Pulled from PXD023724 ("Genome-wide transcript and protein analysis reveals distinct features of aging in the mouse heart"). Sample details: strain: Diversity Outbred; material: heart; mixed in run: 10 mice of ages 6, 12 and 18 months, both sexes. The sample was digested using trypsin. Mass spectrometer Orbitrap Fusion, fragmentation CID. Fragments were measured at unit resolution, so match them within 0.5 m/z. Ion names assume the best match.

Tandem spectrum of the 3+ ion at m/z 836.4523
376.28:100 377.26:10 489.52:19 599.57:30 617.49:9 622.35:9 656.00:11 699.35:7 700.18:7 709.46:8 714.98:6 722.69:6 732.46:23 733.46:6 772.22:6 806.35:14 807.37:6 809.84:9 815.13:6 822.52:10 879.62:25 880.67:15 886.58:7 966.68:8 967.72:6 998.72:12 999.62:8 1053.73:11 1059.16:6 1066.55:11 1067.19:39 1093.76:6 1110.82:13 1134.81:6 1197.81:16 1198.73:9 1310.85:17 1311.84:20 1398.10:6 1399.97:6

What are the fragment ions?
376.28  y1 +K(+229.16)
489.52  y2 +I
617.49  y3 +Q
732.46  y4 +D
879.62  y5 +F
966.68  y6 +S
1053.73  y7 +S
1110.82  y8 +G
722.69  b4
998.72  b6 +YI
815.13  b13++
1066.55  b17++
1093.76  y8-NH3
599.57  y9++ or y3-H2O
656.00  y10++ or b9++
1197.81  b8 or y9
1310.85  y10 or b9
377.26  y1 isotope
733.46  y4 isotope
880.67  y5 isotope
967.72  y6 isotope
999.62  b6 isotope

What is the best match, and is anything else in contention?
(+229.16)-YSLEYIQALSGSSFDQIK(+229.16)
Estimated probability: 0.99
Also possible: none found

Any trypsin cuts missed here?
Zero missed sites.

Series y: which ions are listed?
y1, y2, y3, y4, y5, y6, y7 and y8.